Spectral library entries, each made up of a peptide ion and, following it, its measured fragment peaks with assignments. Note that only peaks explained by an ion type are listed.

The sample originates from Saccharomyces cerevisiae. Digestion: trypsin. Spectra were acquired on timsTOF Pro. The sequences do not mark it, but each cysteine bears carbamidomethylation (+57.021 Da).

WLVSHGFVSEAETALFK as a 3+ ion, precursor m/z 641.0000
272.177:243 a2
390.216:104 y7^2
407.267:223 y3
414.211:178 b7^2
463.744:81 b8^2
478.303:85 y4
489.248:76 y9-18^2
489.739:147 y9-17^2
547.788:133 y10^2
571.779:442 b10^2
579.343:306 y5
607.305:122 b11^2
708.397:241 y6
779.426:580 y7
827.417:185 b7
908.467:98 y8
995.509:88 y9
1013.527:111 b9
1621.817:867 y15
1734.916:302 y16
1920.983:999 prec
Match confidence: 0.99